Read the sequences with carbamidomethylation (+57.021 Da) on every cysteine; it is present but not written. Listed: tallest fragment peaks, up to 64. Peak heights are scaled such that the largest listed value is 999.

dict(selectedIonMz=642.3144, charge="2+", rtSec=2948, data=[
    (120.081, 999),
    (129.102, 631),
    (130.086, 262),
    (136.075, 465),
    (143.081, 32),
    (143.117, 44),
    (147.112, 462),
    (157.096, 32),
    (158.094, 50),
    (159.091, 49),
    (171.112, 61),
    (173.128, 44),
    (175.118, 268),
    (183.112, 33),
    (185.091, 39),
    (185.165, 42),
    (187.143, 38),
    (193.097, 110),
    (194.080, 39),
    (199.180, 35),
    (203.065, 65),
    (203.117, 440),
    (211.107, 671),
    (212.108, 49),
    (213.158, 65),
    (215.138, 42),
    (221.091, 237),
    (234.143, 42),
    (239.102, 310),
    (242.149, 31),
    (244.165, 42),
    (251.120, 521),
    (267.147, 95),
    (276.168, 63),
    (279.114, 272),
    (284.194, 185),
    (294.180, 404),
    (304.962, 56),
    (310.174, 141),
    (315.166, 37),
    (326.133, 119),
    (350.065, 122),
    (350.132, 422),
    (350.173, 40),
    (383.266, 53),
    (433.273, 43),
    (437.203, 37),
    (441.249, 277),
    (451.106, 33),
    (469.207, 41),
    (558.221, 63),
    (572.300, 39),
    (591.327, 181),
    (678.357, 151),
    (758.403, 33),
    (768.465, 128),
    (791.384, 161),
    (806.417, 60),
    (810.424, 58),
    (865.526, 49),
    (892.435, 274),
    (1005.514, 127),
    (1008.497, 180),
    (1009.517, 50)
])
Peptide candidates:
  FMITGGSLQDSK: 90%
PTMs: none | Chemical formula: C55H90N14O19S | Monoisotopic mass: 1282.6227 Da | Share of listed intensity explained: 37% | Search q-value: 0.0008 | Protein's organism: Mus musculus | Observed mass: 1282.614 Da | Residues the ladder does not order: F1-M2, G5-D10
Identified fragments: 147.112 = y1 | 234.143 = y2 | 791.384 = y8 | 892.435 = y9 | 1005.514 = y10 | 279.114 = b2 | 129.102 = y1-H2O | 130.086 = y1-NH3 | 572.300 = y5-H2O | 251.120 = a2 | 315.166 = int. GGSL | 120.081 = immonium F

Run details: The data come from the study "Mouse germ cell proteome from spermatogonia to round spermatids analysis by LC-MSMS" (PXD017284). This sample is of Mus musculus origin. Conditions of this sample: material: male germ cells; fraction: fraction 3. Digested with trypsin. For these measurements the instrument was Q Exactive HF and fragmentation was done by HCD.